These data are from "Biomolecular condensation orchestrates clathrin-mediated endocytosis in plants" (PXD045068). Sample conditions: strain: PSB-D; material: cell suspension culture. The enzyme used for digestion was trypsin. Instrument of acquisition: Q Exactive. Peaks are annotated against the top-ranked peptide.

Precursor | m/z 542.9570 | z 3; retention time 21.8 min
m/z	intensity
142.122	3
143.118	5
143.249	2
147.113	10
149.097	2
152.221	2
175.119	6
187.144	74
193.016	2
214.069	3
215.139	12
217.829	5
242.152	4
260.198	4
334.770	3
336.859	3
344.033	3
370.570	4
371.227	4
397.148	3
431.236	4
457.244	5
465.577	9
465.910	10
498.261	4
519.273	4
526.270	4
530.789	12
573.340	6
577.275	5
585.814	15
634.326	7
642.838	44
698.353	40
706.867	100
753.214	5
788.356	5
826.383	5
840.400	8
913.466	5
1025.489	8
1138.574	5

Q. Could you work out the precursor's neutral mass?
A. 1625.849 Da, where the mass equals 3 times (m/z − 1.00728).

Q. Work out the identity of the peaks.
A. 147.11 [y1]; 260.20 [y2]; 573.34 [y6]; 585.81 [y11^2]; 642.84 [y12^2]; 706.87 [y13^2]; 215.14 [b2]; 457.24 [b4]; 371.23 [y3-17]; 634.33 [y12-17^2]; 698.35 [y13-17^2]; 187.14 [a2]; 242.15 [internal-LQ]

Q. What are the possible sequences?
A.
- TLQNTRPQDGGAQLK (99%)

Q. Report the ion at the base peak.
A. The peak at m/z 706.867 is the ion y13^2, which here means the last 13 residues (QNTRPQDGGAQLK), charge 2+.

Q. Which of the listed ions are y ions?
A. y1, y2, y6, y11, y12 and y13.

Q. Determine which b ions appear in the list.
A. b2 and b4.

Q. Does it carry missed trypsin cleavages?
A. It has none.